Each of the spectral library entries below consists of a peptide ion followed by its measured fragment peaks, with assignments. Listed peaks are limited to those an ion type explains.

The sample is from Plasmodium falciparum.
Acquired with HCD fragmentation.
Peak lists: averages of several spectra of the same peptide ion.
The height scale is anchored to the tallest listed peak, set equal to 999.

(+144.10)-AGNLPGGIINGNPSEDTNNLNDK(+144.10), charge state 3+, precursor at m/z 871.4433
  '102.055' '56' <immonium E>
  '145.109' '220' <whole tag>
  '155.082' '36' <int PG>
  '157.098' '90' <int PS-CO>
  '167.082' '90' <int PS-H2O>
  '172.072' '63' <int GN>
  '183.150' '49' <int LP-CO>
  '185.093' '104' <int PS>
  '198.088' '37' <int TN-H2O>
  '199.072' '47' <int SE-H2O>
  '200.140' '70' <int NL-CO>
  '202.083' '51' <int ND-CO>
  '211.145' '34' <int LP>
  '212.104' '136' <int NP>
  '216.099' '66' <int TN>
  '216.147' '50' <b1>
  '217.083' '53' <int SE>
  '228.135' '111' <int NL>
  '229.094' '139' <int NN>
  '230.078' '80' <int ND>
  '285.157' '33' <int GNL>
  '286.117' '40' <int NGN>
  '291.216' '946' <y1>
  '296.125' '80' <int PSE-H2O>
  '314.136' '45' <int PSE>
  '325.189' '124' <int NLP>
  '342.179' '33' <int NNL>
  '359.218' '52' <a3>
  '387.213' '519' <b3>
  '406.243' '183' <y2>
  '429.164' '121' <int PSED>
  '438.275' '68' <int PGGII>
  '472.302' '370' <a4>
  '500.298' '999' <b4>
  '503.260' '45' <y3-NH3>
  '520.287' '331' <y3>
  '597.352' '38' <b5>
  '633.373' '170' <y4>
  '654.372' '76' <b6>
  '687.325' '54' <y11-NH3^2>
  '695.834' '90' <y11^2>
  '711.395' '498' <b7>
  '730.390' '42' <y5-NH3>
  '747.417' '147' <y5>
  '796.485' '122' <a8>
  '824.480' '459' <b8>
  '844.434' '37' <y6-NH3>
  '861.461' '112' <y6>
  '937.565' '156' <b9>
  '945.483' '40' <y7-NH3>
  '962.509' '115' <y7>
  '1060.513' '44' <y8-NH3>
  '1077.536' '112' <y8>
  '1188.570' '37' <y9-H2O>
  '1189.559' '39' <y9-NH3>
  '1206.573' '65' <y9>
  '1293.612' '56' <y10>
  '1373.644' '47' <y11-NH3>
  '1390.664' '87' <y11>
Chance of being right: 99%

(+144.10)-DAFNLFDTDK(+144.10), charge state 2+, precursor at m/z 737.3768
  '145.109' '250' <whole tag>
  '200.140' '42' <int NL-CO>
  '228.135' '40' <int NL>
  '260.137' '331' <b1>
  '262.119' '42' <int FN>
  '263.104' '21' <int FD>
  '291.215' '999' <y1>
  '303.178' '75' <a2>
  '331.174' '263' <b2>
  '333.157' '25' <int AFN>
  '375.203' '24' <int FNL>
  '406.242' '146' <y2>
  '450.248' '277' <a3>
  '478.243' '332' <b3>
  '489.280' '37' <y3-H2O>
  '507.291' '633' <y3>
  '564.291' '97' <a4>
  '592.287' '841' <b4>
  '604.307' '38' <y4-H2O>
  '622.319' '357' <y4>
  '677.376' '145' <a5>
  '705.371' '429' <b5>
  '728.372' '62' <precursor-H2O^2>
  '728.867' '125' <precursor-NH3^2>
  '751.376' '53' <y5-H2O>
  '769.387' '599' <y5>
  '852.440' '74' <b6>
  '882.472' '287' <y6>
  '950.441' '28' <b7-NH3>
  '967.467' '156' <b7>
  '978.503' '33' <y7-H2O>
  '979.488' '58' <y7-NH3>
  '996.516' '310' <y7>
  '1143.584' '159' <y8>
  '1183.544' '85' <b9>
  '1214.622' '168' <y9>
Chance of being right: 99%

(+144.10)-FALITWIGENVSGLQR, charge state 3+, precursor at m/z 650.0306
  '145.107' '132' <whole tag>
  '159.092' '222' <immonium W>
  '175.119' '67' <y1>
  '363.215' '213' <b2>
  '448.304' '252' <a3>
  '473.283' '282' <y4>
  '476.299' '578' <b3>
  '560.315' '999' <y5>
  '561.388' '94' <a4>
  '589.383' '379' <b4>
  '659.384' '274' <y6>
  '672.420' '938' <b5-H2O>
  '690.431' '256' <b5>
  '773.428' '235' <y7>
  '858.500' '85' <b6-H2O>
  '902.471' '101' <y8>
  '942.463' '102' <y9-NH3>
  '959.490' '478' <y9>
Chance of being right: 99%

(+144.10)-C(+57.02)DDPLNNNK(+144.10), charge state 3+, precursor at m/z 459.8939
  '145.108' '128' <whole tag>
  '229.094' '30' <int NN>
  '277.147' '28' <a1>
  '291.217' '366' <y1>
  '305.142' '45' <b1>
  '387.250' '13' <y2-H2O>
  '388.234' '78' <y2-NH3>
  '405.260' '187' <y2>
  '420.170' '150' <b2>
  '501.287' '16' <y3-H2O>
  '502.278' '70' <y3-NH3>
  '517.187' '115' <b3-H2O>
  '519.304' '124' <y3>
  '535.197' '999' <b3>
  '604.256' '11' <a4>
  '616.322' '154' <y4-NH3>
  '632.251' '193' <b4>
  '633.347' '130' <y4>
  '717.341' '20' <a5>
  '745.336' '37' <b5>
Chance of being right: 99%